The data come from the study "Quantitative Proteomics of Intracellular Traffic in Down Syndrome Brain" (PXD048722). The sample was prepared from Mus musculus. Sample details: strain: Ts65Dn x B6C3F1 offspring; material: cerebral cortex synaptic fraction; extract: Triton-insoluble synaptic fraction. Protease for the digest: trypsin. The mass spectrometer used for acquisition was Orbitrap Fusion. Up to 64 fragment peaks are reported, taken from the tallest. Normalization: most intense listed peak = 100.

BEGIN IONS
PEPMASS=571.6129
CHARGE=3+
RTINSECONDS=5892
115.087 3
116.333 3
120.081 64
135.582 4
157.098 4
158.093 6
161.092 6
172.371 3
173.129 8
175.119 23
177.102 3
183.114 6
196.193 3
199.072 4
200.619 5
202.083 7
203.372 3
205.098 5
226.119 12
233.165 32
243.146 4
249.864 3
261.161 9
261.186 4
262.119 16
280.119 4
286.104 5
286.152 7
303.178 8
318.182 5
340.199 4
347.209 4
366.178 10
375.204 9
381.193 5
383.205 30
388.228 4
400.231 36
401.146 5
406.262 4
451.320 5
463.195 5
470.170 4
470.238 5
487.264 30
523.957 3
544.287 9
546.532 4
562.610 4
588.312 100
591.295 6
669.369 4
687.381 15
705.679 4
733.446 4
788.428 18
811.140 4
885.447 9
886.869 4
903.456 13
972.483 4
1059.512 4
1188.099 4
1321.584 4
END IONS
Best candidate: LFGGFNSSDTVTSPQR 0.99
Modified residues: none
Theoretical neutral mass: 1711.8166 Da
Explained intensity: 75%
Bond coverage: 11 of 15
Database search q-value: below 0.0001
Protein match: Proto-oncogene tyrosine-protein kinase Src (Src, P05480)
Species: Mus musculus
Measured neutral mass: 1711.817 Da
Stretches of unproven order: L1-F2, F5-S8
Peak identities: [(588.312, "y5+"), (120.081, "immonium F"), (400.231, "y3+"), (233.165, "a2+"), (487.264, "y4+"), (383.205, "y3-NH3+"), (175.119, "y1+"), (788.428, "y7+"), (262.119, "internal-FN"), (687.381, "y6+"), (903.456, "y8+"), (226.119, "internal-PQ"), (261.161, "b2+"), (885.447, "y8-H2O+"), (375.204, "b4+"), (303.178, "y2+"), (202.083, "internal-NS"), (286.152, "y2-NH3+"), (158.093, "y1-NH3+"), (205.098, "internal-FG"), (200.619, "y3++"), (318.182, "b3+"), (470.238, "y4-NH3+"), (1059.512, "y10-H2O+"), (972.483, "y9-H2O+"), (347.209, "a4+"), (669.369, "y6-H2O+"), (177.102, "internal-FG-CO")]